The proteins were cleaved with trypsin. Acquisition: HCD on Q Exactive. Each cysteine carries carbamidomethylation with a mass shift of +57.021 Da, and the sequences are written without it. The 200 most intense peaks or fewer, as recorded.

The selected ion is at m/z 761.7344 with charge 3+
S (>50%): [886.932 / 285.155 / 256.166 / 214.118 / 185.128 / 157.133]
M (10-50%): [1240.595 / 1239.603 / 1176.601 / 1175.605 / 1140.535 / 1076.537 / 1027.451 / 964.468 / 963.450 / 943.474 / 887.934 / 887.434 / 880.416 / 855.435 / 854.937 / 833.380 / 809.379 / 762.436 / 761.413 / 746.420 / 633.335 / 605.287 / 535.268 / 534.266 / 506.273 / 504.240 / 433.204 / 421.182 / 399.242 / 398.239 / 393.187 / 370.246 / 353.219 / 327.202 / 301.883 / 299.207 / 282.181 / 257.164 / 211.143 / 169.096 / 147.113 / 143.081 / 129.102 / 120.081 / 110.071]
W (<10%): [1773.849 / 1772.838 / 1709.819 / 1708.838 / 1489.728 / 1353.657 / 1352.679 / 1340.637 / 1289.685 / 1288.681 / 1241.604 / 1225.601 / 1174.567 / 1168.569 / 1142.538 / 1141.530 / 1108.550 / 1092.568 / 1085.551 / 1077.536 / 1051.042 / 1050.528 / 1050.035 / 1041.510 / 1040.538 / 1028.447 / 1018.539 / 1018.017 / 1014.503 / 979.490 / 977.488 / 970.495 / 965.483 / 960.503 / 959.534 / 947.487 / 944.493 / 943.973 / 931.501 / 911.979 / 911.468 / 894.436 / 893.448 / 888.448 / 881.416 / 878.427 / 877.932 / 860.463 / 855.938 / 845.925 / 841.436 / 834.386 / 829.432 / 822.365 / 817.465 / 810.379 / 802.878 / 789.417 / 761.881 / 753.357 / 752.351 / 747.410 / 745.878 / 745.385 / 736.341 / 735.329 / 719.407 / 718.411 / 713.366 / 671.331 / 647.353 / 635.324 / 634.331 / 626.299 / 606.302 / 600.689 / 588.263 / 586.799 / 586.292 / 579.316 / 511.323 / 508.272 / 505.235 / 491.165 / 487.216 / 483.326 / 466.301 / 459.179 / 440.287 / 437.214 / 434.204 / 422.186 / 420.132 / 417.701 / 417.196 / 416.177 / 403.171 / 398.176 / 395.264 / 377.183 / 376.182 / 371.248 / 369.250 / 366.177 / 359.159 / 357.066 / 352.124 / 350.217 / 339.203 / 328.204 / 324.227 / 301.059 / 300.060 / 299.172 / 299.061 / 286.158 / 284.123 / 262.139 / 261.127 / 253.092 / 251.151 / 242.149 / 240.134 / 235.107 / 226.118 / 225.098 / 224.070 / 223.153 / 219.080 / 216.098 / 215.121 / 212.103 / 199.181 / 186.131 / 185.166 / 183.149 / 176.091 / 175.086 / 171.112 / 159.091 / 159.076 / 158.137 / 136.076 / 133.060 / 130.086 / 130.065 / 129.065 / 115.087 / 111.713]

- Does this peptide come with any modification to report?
  Yes. Mods: oxidation on M14.

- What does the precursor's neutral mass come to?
  2282.181 Da, found by subtracting 1.00728 from the m/z and multiplying the difference by 3.

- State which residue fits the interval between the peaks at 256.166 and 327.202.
  A residue mass of 71.037, that of alanine (A), matches the observed gap of 71.036.

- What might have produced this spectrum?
  IAAAAIPADHIVLM(+15.99)AGFTAGNDK
Certainty: very strong

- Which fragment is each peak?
  110.071	H immonium
115.087	int AA-CO
120.081	F immonium
129.065	int AG
129.102	y(1)-H2O
130.086	y(1)-NH3
143.081	int AA
147.113	y(1)
157.133	a(2)
158.137	a(2) 13C
169.096	int PA
183.149	int IP-CO
185.128	b(2)
186.131	b(2) 13C
211.143	int IP
214.118	int AAA
215.121	int AAA 13C
219.080	int M(+15.99)A
223.153	int HI-CO
225.098	int DH-CO
251.151	int HI
253.092	int DH
256.166	b(3)
261.127	int LM(+15.99)
262.139	y(2)
282.181	int AIP
284.123	int PAD
285.155	int AAAA
286.158	int AAAA 13C
299.207	a(4)
327.202	b(4)
328.204	b(4) 13C
350.217	int HIV
353.219	int AAIP
359.159	y(3)-NH3
366.177	int DHI
370.246	a(5)
371.248	a(5) 13C
376.182	y(3)
377.183	int AGFT
398.239	b(5)
399.242	b(5) 13C
416.177	y(4)-NH3
421.182	int PADH
422.186	int PADH 13C
433.204	y(4)
434.204	y(4) 13C
437.214	int ADHI
483.326	a(6)
487.216	y(5)-NH3
504.240	y(5)
511.323	b(6)
534.266	int PADHI
535.268	int PADHI 13C
588.263	y(6)-NH3
605.287	y(6)
633.335	int PADHIV
735.329	y(7)-NH3
752.351	y(7)
753.357	y(7) 13C
809.379	y(8)
810.379	y(8) 13C
854.937	y(17)-CH4SO^2+
855.435	y(17)-CH4SO^2+ 13C
855.938	y(17)-CH4SO^2+ 13C2
877.932	y(17)-H2O^2+
878.427	y(17)-H2O^2+ 13C
880.416	y(9)
881.416	y(9) 13C
886.932	y(17)^2+
887.434	y(17)^2+ 13C
887.934	y(17)^2+ 13C2
931.501	b(10)
943.474	y(18)^2+
943.973	y(18)^2+ 13C
963.450	y(10)-CH4SO
1027.451	y(10)
1028.447	y(10) 13C
1041.510	y(21)-NH3^2+
1050.035	y(21)^2+
1050.528	y(21)^2+ 13C
1076.537	y(22)-H2O^2+
1085.551	y(22)^2+
1140.535	y(11)
1141.530	y(11) 13C
1142.538	y(11) 13C2
1175.605	y(12)-CH4SO
1176.601	y(12)-CH4SO 13C
1239.603	y(12)
1240.595	y(12) 13C
1241.604	y(12) 13C2
1288.681	y(13)-CH4SO
1289.685	y(13)-CH4SO 13C
1352.679	y(13)

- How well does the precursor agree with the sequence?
  Error +3.7 ppm vs. calculated m/z 761.7316.

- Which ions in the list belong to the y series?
  y1, y2, y3, y4, y5, y6, y7, y8, y9, y10, y11, y12, y13, y17, y18, y21 and y22.

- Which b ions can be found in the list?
  b2, b3, b4, b5, b6 and b10.